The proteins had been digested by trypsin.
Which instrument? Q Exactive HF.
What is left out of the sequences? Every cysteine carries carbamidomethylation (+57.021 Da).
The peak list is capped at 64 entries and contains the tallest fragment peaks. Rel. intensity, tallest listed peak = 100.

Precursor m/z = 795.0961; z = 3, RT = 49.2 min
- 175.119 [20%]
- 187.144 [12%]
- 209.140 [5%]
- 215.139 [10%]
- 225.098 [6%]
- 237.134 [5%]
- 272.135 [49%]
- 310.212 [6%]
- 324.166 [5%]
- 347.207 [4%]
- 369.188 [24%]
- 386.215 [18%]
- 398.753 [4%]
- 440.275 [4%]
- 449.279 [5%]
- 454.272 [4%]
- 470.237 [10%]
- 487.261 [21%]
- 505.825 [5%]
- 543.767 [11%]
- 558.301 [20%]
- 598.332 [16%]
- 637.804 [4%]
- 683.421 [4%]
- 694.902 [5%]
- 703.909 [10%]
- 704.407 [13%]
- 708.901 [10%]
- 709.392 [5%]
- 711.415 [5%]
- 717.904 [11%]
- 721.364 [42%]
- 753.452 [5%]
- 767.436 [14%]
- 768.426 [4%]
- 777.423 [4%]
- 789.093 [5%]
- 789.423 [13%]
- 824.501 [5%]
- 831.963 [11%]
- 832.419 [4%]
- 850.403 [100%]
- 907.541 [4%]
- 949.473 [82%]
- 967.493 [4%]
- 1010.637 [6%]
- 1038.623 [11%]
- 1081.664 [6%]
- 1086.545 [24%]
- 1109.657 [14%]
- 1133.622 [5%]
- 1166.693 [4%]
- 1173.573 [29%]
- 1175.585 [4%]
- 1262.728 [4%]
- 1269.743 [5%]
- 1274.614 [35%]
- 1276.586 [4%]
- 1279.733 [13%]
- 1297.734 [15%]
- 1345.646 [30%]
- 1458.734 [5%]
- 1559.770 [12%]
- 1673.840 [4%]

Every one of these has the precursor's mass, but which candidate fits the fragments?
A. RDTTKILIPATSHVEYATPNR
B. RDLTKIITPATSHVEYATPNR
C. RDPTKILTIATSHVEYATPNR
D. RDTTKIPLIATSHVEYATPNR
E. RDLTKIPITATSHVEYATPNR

C.

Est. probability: 99%
Peak assignments: y7 at 850.403, y8 at 949.473, b2 at 272.135, y6 at 721.364, y11 at 1274.614, y12 at 1345.646, y10 at 1173.573, y9 at 1086.545, b3 at 369.188, y4 at 487.261, y5 at 558.301, y1 at 175.119, y3 at 386.215, b5 at 598.332, b12 at 1297.734, b14++ at 767.436, b10 at 1109.657, precursor-NH3+++ at 789.423, b12-H2O at 1279.733, y14 at 1559.770, internal-LT-CO at 187.144, b13++ at 717.904, b9 at 1038.623, y9++ at 543.767, b15++ at 831.963, b13-H2O++ at 708.901, b4 at 470.237, internal-LT at 215.139, a9 at 1010.637, internal-SH at 225.098, precursor-H2O+++ at 789.093, b6 at 711.415, internal-HV-CO at 209.140, y13 at 1458.734, b7 at 824.501, internal-SHV at 324.166, b13-NH3++ at 709.392, internal-HV at 237.134, b6-H2O++ at 347.207, b8-H2O++ at 454.272, a6 at 683.421, y11++ at 637.804, b8-H2O at 907.541